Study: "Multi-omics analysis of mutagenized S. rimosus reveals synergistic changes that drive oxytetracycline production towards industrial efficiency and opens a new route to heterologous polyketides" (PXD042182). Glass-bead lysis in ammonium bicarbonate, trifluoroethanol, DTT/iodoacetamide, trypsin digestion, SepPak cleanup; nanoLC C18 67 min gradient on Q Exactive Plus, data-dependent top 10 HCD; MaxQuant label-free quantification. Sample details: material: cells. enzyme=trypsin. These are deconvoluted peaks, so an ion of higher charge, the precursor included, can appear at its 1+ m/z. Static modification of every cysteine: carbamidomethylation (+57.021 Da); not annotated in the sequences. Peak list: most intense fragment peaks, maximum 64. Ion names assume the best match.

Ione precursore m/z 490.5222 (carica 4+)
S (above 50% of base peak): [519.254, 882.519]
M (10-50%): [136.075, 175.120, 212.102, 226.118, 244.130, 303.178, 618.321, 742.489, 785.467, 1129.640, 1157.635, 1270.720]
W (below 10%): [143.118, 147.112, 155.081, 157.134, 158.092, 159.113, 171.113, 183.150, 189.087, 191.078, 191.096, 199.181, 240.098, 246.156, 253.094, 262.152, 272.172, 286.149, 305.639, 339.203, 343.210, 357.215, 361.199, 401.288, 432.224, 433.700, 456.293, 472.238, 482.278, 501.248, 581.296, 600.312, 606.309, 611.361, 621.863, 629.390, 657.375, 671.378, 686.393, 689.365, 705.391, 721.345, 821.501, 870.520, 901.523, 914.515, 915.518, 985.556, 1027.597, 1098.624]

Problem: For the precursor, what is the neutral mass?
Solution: It comes to 1958.060 Da, via (m/z − 1.00728) × 4.

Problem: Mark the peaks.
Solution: 175.12: y1 | 303.18: y2 | 432.22: y3 | 519.25: y4 | 618.32: y5 | 689.37: y6 | 915.52: y8 | 244.13: b2 | 357.22: b3 | 472.24: b4 | 1157.64: b10 | 1270.72: b11 | 671.38: b12(2+) | 158.09: y1-NH3 | 286.15: y2-NH3 | 501.25: y4-H2O | 600.31: y5-H2O | 226.12: b2-H2O | 339.20: b3-H2O | 1129.64: a10 | 143.12: internal-AV-CO | 171.11: internal-AV | 136.08: immonium Y

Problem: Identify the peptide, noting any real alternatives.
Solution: DKLDGYVRPLLAVSEQR, probability 0.99

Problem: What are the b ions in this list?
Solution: b2, b3, b4, b10, b11 and b12.

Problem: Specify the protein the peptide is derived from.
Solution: Fructose-bisphosphate aldolase (fba2, A0ABY3Z4Z8), residues 100 to 116.

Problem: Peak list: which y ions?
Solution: y1, y2, y3, y4, y5, y6 and y8.